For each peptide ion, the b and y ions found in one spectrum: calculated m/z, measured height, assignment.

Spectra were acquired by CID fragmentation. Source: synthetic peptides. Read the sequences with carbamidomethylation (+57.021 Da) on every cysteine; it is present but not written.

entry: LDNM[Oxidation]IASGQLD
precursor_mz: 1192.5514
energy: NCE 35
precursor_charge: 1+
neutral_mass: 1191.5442
mass_to_charge: [375.187,490.197,590.278,603.281,674.318,703.362,761.350,818.371,850.398,946.430,964.440,1059.514]
I: [0.020,0.040,0.140,0.110,0.140,0.080,0.100,0.060,0.050,0.520,0.080,1.000]
ann: ["y3","b4","y6","b5","b6","y7","b7","b8","y8","b9","y9","b10"]

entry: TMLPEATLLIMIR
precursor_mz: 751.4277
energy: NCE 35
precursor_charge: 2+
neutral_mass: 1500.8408
mass_to_charge: [233.095,288.203,346.180,419.243,430.275,443.232,530.315,532.328,572.275,578.842,635.384,643.312,645.412,700.904,744.360,758.496,857.444,859.543,930.581,970.528,1059.623,1083.612,1156.676,1214.652,1269.760,1327.736]
I: [0.090,0.030,0.160,0.180,0.020,0.020,0.030,0.180,0.030,0.850,0.570,0.060,0.120,0.040,0.020,0.080,0.060,0.070,0.080,0.100,0.040,0.130,1.000,0.030,0.100,0.050]
ann: ["b2","y2","b3","y3","y7(2+)","b4","y9(2+)","y4","b5","y10(2+)","y11(2+)","b6","y5","y12(2+)","b7","y6","b8","y7","y8","b9","y9","b10","y10","b11","y11","b12"]

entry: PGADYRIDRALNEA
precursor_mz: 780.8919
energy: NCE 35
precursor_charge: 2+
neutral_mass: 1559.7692
mass_to_charge: [341.146,522.765,529.291,558.283,610.823,614.825,660.310,668.336,671.847,673.363,703.855,732.365,736.368,773.394,788.390,888.421,901.474,1220.638]
I: [0.040,0.050,0.020,0.040,1.000,0.030,0.060,0.030,0.040,0.360,0.020,0.030,0.270,0.020,0.030,0.280,0.070,0.010]
ann: ["b4","b9(2+)","y9(2+)","b10(2+)","y10(2+)","b11(2+)","b6","y11(2+)","b12(2+)","y6","y12(2+)","y13(2+)","b13(2+)","b7","y7","b8","y8","y10"]

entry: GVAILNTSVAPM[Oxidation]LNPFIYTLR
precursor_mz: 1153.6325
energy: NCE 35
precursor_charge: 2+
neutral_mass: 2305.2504
mass_to_charge: [454.302,552.314,568.345,665.398,669.393,775.924,812.466,819.440,855.493,909.519,926.531,926.985,983.527,1023.562,1040.069,1136.646,1283.703,1380.734,1397.746,1451.771,1550.840,1637.872,1738.920,1754.951,1852.963,1918.014]
I: [0.020,0.120,0.010,0.050,0.020,0.020,0.020,0.030,0.050,0.360,0.110,0.020,0.030,0.080,0.020,0.120,0.050,1.000,0.080,0.610,0.070,0.080,0.050,0.100,0.060,0.020]
ann: ["b5","y4","b6","y5","b7","y13(2+)","y6","y14(2+)","b9","y7","b10","y16(2+)","y17(2+)","y8","y18(2+)","y9","b13","y11","b14","y12","y13","y14","y15","b17","y16","b18"]

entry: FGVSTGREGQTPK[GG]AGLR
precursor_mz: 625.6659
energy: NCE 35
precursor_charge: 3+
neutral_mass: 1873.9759
mass_to_charge: [205.097,304.166,345.224,378.230,391.198,416.262,428.754,492.245,492.783,510.249,521.294,560.773,585.815,609.299,658.399,663.865,692.376,705.368,730.368,742.900,755.452,765.887,786.416,794.397,834.410,835.950,850.939,856.500,864.461,1019.490,1120.538]
I: [0.050,0.060,0.020,0.280,0.020,0.050,0.110,0.020,0.010,0.030,0.020,0.080,0.010,0.010,0.030,0.030,0.150,0.020,0.020,0.300,0.260,0.020,1.000,0.010,0.020,0.110,0.020,0.050,0.170,0.040,0.060]
ann: ["b2","b3","y3","y6(2+)","b4","y4","y7(2+)","b5","y8(2+)","b10(2+)","y9(2+)","b11(2+)","y10(2+)","b12(2+)","y5","y11(2+)","y12(2+)","b7","b13(2+)","y13(2+)","y6","b14(2+)","y14(2+)","b15(2+)","b8","y15(2+)","b16(2+)","y7","y16(2+)","b10","b11"]

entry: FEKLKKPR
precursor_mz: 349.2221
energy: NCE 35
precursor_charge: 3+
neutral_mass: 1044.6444
mass_to_charge: [175.119,200.637,264.684,272.172,277.118,321.227,323.700,385.274,387.747,400.267,405.213,436.274,449.795,518.297,528.362,641.446,646.392]
I: [0.060,0.050,0.050,0.700,0.150,0.100,0.120,1.000,0.340,0.270,0.050,0.020,0.880,0.110,0.060,0.070,0.060]
ann: ["y1","y3(2+)","y4(2+)","y2","b2","y5(2+)","b5(2+)","y6(2+)","b6(2+)","y3","b3","b7(2+)","y7(2+)","b4","y4","y5","b5"]

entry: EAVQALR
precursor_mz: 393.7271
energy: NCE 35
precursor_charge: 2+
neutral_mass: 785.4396
mass_to_charge: [175.119,201.087,244.153,288.203,293.687,300.155,329.206,359.240,428.214,487.299,499.251,586.367,612.335]
I: [0.570,0.070,0.130,0.350,0.350,0.060,0.120,1.000,0.030,0.490,0.020,0.090,0.070]
ann: ["y1","b2","y4(2+)","y2","y5(2+)","b3","y6(2+)","y3","b4","y4","b5","y5","b6"]

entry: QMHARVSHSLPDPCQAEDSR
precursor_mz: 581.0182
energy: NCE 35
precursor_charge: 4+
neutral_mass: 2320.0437
mass_to_charge: [262.151,289.132,353.162,377.178,433.177,453.891,468.202,474.235,481.703,486.242,504.556,506.221,517.751,533.567,539.217,539.586,566.590,574.293,577.258,587.743,605.951,644.285,648.965,680.333,687.801,705.316,723.372,728.859,731.669,756.331,799.847,808.875,810.404,865.347,872.904,908.422,962.400]
I: [0.320,0.050,0.120,0.170,0.010,0.070,0.010,0.080,0.670,0.240,0.040,0.470,0.040,0.150,0.020,0.470,0.070,0.090,0.030,0.010,0.500,0.020,0.180,1.000,0.150,0.450,0.020,0.150,0.010,0.010,0.030,0.280,0.080,0.030,0.110,0.020,0.030]
ann: ["y2","y5(2+)","y6(2+)","y3","y7(2+)","b12(3+)","b4","b8(2+)","y8(2+)","b13(3+)","y13(3+)","y4","b9(2+)","y14(3+)","y9(2+)","b14(3+)","y15(3+)","b10(2+)","y5","y10(2+)","b16(3+)","y11(2+)","b17(3+)","b12(2+)","y12(2+)","y6","b6","b13(2+)","y19(3+)","y13(2+)","y14(2+)","b14(2+)","b7","y7","b15(2+)","b16(2+)","y8"]

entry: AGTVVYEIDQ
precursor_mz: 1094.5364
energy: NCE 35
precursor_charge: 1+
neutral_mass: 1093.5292
mass_to_charge: [375.187,428.250,504.230,591.314,667.293,720.356,766.362,833.440,865.430,948.467,966.478,1023.499]
I: [0.032,0.048,0.079,0.127,0.460,0.508,0.190,0.810,0.063,1.000,0.032,0.048]
ann: ["y3","b5","y4","b6","y5","b7","y6","b8","y7","b9","y8","y9"]

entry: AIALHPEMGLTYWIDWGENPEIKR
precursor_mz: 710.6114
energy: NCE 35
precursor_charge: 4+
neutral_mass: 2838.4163
mass_to_charge: [564.793,567.802,569.283,603.361,622.307,640.660,649.334,678.849,742.374,771.889,778.712,824.399,853.420,856.429,862.093,863.444,885.772,903.944,920.466,923.467,988.997,1033.550,1167.565]
I: [0.023,0.023,0.011,0.011,0.057,0.023,0.011,0.091,0.023,0.148,0.023,0.023,0.102,0.011,0.080,0.034,1.000,0.068,0.023,0.045,0.011,0.011,0.034]
ann: ["y9(2+)","b11(2+)","y13(3+)","b6","y10(2+)","y15(3+)","b12(2+)","y11(2+)","b13(2+)","y12(2+)","y19(3+)","y20(3+)","y13(2+)","b15(2+)","y21(3+)","b8","y22(3+)","y14(2+)","b9","y23(3+)","y16(2+)","b10","y19(2+)"]

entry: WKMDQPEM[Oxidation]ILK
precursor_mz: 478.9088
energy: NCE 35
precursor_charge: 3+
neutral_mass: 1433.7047
mass_to_charge: [147.113,158.094,260.197,281.128,315.182,345.157,373.709,393.684,437.739,446.222,458.205,520.316,531.723,561.249,588.265,624.820,644.807,649.359,689.308,746.412,786.360]
I: [0.030,0.020,0.020,0.050,0.020,0.280,1.000,0.020,0.020,0.030,0.050,0.070,0.020,0.140,0.030,0.130,0.100,0.060,0.210,0.630,0.010]
ann: ["y1","b2(2+)","y2","b4(2+)","b2","b5(2+)","y6(2+)","b6(2+)","y7(2+)","b3","b7(2+)","y4","b8(2+)","b4","b9(2+)","y10(2+)","b10(2+)","y5","b5","y6","b6"]

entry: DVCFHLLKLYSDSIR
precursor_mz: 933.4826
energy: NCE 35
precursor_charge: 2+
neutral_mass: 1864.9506
mass_to_charge: [288.203,375.133,490.262,491.272,522.202,577.294,604.356,645.339,659.261,672.885,688.855,740.357,746.420,772.345,789.885,826.435,846.427,853.441,875.969,885.429,981.536,1013.524,1094.620,1126.608,1207.704,1289.671,1344.763,1376.703,1491.832,1578.762,1651.862,1691.846]
I: [0.020,0.400,0.060,0.010,0.030,0.170,0.010,0.020,0.330,0.260,0.020,0.490,0.260,0.570,0.080,0.520,0.040,0.650,1.000,0.500,0.660,0.140,0.810,0.110,0.450,0.110,0.260,0.040,0.300,0.020,0.020,0.060]
ann: ["y2","b3","y4","y8(2+)","b4","y5","y10(2+)","b10(2+)","b5","y11(2+)","b11(2+)","y6","y12(2+)","b6","b13(2+)","y13(2+)","b14(2+)","y7","y14(2+)","b7","y8","b8","y9","b9","y10","b10","y11","b11","y12","b13","y13","b14"]

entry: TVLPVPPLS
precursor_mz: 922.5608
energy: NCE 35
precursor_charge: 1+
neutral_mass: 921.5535
mass_to_charge: [316.187,413.239,510.329,607.381,609.361,704.434,722.445,817.518]
I: [0.030,1.000,0.040,0.020,0.460,0.020,0.190,0.200]
ann: ["y3","y4","b5","b6","y6","b7","y7","b8"]

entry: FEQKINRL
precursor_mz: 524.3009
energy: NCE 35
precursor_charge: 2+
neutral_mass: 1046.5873
mass_to_charge: [277.118,288.203,322.216,323.682,386.245,402.246,405.177,450.767,458.754,515.330,533.272,643.425,646.356,760.399,771.484,900.526]
I: [0.130,0.040,0.030,0.020,0.150,0.310,0.090,0.100,0.270,1.000,0.030,0.270,0.100,0.010,0.250,0.010]
ann: ["b2","y2","y5(2+)","b5(2+)","y6(2+)","y3","b3","y7(2+)","b7(2+)","y4","b4","y5","b5","b6","y6","y7"]